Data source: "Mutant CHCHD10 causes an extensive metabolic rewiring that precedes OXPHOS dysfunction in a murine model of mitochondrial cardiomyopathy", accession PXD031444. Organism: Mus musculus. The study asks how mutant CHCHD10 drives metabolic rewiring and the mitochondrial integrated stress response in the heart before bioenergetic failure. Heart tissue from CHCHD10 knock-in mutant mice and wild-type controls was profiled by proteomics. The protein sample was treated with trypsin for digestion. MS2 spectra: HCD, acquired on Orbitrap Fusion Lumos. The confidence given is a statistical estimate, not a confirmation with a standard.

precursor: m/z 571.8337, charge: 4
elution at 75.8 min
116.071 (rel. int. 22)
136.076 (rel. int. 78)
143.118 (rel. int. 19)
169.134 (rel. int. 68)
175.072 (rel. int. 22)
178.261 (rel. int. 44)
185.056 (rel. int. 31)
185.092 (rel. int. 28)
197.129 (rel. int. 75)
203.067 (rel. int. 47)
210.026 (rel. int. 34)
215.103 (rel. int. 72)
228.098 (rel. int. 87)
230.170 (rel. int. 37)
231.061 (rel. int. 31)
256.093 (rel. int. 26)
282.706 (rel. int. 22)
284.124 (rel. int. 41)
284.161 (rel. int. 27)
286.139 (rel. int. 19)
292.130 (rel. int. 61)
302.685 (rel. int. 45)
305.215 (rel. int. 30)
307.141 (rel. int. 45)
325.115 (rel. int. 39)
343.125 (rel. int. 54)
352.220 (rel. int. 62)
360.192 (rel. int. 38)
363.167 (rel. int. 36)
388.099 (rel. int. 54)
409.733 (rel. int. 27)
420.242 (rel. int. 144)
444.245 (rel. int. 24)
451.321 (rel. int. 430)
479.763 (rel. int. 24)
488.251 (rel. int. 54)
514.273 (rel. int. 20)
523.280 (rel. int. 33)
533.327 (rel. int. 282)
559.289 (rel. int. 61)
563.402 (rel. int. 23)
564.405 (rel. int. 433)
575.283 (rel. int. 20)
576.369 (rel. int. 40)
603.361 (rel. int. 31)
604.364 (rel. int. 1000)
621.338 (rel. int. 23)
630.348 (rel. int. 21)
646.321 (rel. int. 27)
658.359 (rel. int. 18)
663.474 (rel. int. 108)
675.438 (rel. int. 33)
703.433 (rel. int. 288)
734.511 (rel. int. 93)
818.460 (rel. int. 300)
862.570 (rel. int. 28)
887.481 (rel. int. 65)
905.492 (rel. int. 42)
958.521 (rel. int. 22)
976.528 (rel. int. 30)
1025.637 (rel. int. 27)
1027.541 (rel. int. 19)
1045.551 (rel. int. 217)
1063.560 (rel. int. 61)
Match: (tmtpro)-DLAVDSASPVYQAVIK(tmtpro) (99%)
Chemical formula: C91[13C]14H172N20[15N]4O31
Mass error: +3.7 ppm
Explained intensity: 83%
Bonds covered: 14 of 15
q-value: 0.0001
Protein match: LIM domain-binding protein 3 (Ldb3, Q9JKS4)
Taxon: Mus musculus
Stretches of unproven order: P9-V10
Peak assignments: 136.076 Imm-Y | 169.134 int(PV-CO) | 175.072 int(DS-CO) | 185.056 int(DS-H2O) | 185.092 int(SP) | 197.129 int(PV) | 203.067 int(DS) | 215.103 int(VD) | 282.706 y(2)^2 | 284.161 int(SPV) | 286.139 int(AVD) | 292.130 int(YQ) | 305.215 whole tag | 360.192 int(PVY) | 363.167 int(YQA) | 420.242 b(1) | 451.321 y(1) | 488.251 int(PVYQ) | 533.327 b(2) | 559.289 int(PVYQA) | 564.405 y(2) | 576.369 a(3) | 604.364 b(3) | 658.359 int(PVYQAV) | 663.474 y(3) | 675.438 a(4) | 703.433 b(4) | 734.511 y(4) | 818.460 b(5) | 862.570 y(5) | 887.481 b(6)-H2O | 905.492 b(6) | 958.521 b(7)-H2O | 976.528 b(7) | 1025.637 y(6) | 1045.551 b(8)-H2O | 1063.560 b(8)